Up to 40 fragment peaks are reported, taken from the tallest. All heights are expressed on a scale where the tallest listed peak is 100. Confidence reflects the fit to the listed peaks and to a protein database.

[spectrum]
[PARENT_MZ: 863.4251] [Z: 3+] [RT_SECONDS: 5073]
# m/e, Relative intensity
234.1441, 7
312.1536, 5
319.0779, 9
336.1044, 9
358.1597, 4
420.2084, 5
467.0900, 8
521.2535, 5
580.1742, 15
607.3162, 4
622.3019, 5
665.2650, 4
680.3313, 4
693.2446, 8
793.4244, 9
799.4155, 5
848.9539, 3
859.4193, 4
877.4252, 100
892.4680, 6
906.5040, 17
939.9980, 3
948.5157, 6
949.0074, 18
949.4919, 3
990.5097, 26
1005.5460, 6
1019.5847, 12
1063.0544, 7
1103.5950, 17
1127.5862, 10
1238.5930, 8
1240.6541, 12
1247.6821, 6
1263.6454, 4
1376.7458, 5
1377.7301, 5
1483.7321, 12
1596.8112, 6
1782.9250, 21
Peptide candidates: {"IC(+119.00)EDILSVLDQHLIPSATTGESK": "90%"}
Mods: cysteinylation on C2 | Chemical formula: C109H182N28O40S2 | Calculated monoisotopic mass: 2587.2510 Da | Precursor mass error: +1.0 ppm | Backbone bonds with an ion: 14 of 22 | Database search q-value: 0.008 | From protein: 14-3-3 domain-containing protein (SMACR_00625, A0A8S8ZRF9) | Observed mass: 2587.253 Da | Order not fixed by the main ion series: I1-C2, E3-D4, S7-V8, D10-Q11, P15-A17, G20-E21, S22-K23
Matched peaks:
y2 234.1441
b2 336.1044
int(EDI) 358.1597
y4 420.2084
int(C(+119.00)ED) 467.0900
y5 521.2535
b4 580.1742
y6 622.3019
y9-H2O 859.4193
y9 877.4252
y18-NH3++ 939.9980
y18++ 948.5157
y10 990.5097
y11 1103.5950
y12 1240.6541
y14 1483.7321
y15 1596.8112
y17 1782.9250

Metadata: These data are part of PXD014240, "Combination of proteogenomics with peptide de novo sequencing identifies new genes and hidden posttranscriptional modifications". The sample comes from Sordaria macrospora. Sample details: strain: R19027 (wild type); genotype: wild type; genome: PRJNA391581; material: mycelium; time: 7 days; medium: BMM liquid medium; method: trypsin digestion, pH 8. The protease used was trypsin.